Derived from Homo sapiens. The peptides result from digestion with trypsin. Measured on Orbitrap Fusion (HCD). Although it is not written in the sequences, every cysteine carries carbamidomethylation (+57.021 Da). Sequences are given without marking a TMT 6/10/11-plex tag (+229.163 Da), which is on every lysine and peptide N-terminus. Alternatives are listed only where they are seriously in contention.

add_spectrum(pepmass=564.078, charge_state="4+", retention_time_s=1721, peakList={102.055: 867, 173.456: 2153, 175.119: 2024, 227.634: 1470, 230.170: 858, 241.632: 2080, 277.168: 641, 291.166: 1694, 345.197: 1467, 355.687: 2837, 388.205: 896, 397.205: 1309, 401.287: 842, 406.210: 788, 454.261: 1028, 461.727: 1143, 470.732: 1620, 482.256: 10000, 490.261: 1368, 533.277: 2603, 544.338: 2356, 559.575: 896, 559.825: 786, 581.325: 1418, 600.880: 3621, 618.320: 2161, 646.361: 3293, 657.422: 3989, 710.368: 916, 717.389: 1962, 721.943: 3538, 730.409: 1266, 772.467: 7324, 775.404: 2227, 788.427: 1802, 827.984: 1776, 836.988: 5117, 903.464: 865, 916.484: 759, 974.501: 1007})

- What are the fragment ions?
  102.055  imm E
175.119  y1
230.170  tag ion
241.632  b2 2+
291.166  b3 2+
345.197  b1
355.687  b4 2+
397.205  b5-H2O 2+
401.287  y3
406.210  b5 2+
454.261  a2
461.727  b6-H2O 2+
470.732  b6 2+
482.256  b2
544.338  y7 2+
559.575  prec-H2O 4+
559.825  prec-NH3 4+
581.325  b3
600.880  y8 2+
657.422  y9 2+
710.368  b4
721.943  y10 2+
730.409  y6
772.467  y11 2+
827.984  y12-H2O 2+
836.988  y12 2+

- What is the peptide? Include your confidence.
  DHVETELLKEAELIR
Confidence: very high, 99%

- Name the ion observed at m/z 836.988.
  The m/z 836.988 peak is y12 2+, meaning the last 12 residues (ETELLKEAELIR), charge 2+.

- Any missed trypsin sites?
  n = 1; after K9.

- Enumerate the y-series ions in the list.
  y1, y3, y6, y7, y8, y9, y10, y11 and y12.